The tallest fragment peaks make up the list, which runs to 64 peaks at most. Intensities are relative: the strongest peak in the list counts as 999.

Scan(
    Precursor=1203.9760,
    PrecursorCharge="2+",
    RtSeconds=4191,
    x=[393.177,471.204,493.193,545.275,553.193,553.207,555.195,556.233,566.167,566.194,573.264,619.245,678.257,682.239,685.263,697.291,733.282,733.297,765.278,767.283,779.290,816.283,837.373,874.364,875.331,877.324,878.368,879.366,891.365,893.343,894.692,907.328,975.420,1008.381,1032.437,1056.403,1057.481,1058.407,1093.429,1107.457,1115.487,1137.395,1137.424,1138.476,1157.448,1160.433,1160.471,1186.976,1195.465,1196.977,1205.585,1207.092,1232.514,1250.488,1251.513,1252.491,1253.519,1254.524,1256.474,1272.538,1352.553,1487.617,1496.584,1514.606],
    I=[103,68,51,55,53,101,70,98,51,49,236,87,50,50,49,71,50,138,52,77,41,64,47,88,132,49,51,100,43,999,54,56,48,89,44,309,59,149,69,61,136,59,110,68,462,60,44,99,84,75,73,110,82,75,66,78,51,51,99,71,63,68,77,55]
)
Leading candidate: DFNPVC(+57.02)GTDMITYPNEC(+57.02)TLC(+57.02), 90%
Modified residues: carbamidomethylation on C6, carbamidomethylation on C17 and carbamidomethylation on C20
Error: -10.9 ppm
Explained intensity: 49%
Cleavages seen: 10 of 19
Annotated peaks: 393.177 y3, 553.207 y4, 556.233 b5-NH3, 573.264 b5, 682.239 y5, 733.297 b6, 875.331 y7-H2O, 891.365 b8, 893.343 y7, 1056.403 y8, 1137.424 b10, 1157.448 y9, 1195.465 p-NH3^2, 1232.514 b11-H2O, 1253.519 y10-NH3, 1254.524 y10-NH3 isotope, 1514.606 b13

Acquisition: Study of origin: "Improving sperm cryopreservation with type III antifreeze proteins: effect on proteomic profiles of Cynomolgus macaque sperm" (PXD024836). Experimental condition: organism: Macaca fascicularis; material: sperm. Proteolysis was carried out with trypsin. The instrument in this experiment was timsTOF Pro.